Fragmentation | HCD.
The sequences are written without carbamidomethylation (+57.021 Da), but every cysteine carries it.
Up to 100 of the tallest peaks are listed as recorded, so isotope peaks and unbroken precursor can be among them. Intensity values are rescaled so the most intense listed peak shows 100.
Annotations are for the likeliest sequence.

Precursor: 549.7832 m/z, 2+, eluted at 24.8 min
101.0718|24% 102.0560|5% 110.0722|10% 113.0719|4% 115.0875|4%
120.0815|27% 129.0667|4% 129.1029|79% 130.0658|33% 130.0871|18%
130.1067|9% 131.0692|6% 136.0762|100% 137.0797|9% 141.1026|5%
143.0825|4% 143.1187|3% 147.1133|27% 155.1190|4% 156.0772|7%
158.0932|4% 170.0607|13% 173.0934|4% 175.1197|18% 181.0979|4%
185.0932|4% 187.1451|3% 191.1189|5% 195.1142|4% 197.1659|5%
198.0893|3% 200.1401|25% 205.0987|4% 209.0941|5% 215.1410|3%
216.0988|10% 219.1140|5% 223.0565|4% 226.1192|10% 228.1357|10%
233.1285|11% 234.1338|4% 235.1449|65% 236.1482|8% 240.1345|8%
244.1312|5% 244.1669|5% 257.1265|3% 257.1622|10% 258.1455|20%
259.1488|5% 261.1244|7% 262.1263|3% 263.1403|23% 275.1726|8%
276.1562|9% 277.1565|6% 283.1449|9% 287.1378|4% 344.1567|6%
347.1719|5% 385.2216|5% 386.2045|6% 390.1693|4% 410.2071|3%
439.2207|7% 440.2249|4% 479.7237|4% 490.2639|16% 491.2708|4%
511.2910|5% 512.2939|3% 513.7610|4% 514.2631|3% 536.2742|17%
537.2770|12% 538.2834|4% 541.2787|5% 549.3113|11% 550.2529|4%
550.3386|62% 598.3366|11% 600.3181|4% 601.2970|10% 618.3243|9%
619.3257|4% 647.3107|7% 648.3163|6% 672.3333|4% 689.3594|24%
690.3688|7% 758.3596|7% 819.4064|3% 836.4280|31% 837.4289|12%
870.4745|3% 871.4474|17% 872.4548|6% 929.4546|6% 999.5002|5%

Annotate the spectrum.
136.0762 -> imm(Y); 129.1029 -> y1-H2O; 235.1449 -> a2; 836.4280 -> y7; 120.0815 -> imm(F); 147.1133 -> y1; 101.0718 -> imm(Q); 689.3594 -> y6; 263.1403 -> b2; 258.1455 -> y2-NH3; 130.0871 -> y1-NH3; 490.2639 -> y4; 837.4289 -> y7 isotope; 257.1622 -> y2-H2O; 601.2970 -> y5-NH3; 216.0988 -> internal-QS; 618.3243 -> y5; 137.0797 -> imm(Y) isotope; 130.1067 -> y1-H2O isotope; 236.1482 -> a2 isotope; 275.1726 -> y2; 690.3688 -> y6 isotope; 344.1567 -> internal-QSQ; 386.2045 -> y3-NH3; 347.1719 -> internal-FAQ; 219.1140 -> internal-FA; 999.5002 -> y8; 259.1488 -> y2-NH3 isotope; 191.1189 -> internal-FA-CO; 385.2216 -> y3-H2O; 287.1378 -> internal-AQS; 600.3181 -> y5-H2O; 491.2708 -> y4 isotope; 672.3333 -> y6-NH3; 619.3257 -> y5 isotope; 257.1265 -> internal-QQ; 819.4064 -> y7-NH3; 410.2071 -> b3; 198.0893 -> internal-QS-H2O

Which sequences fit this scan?
#1 VYFAQSQQK (prob. 0.99)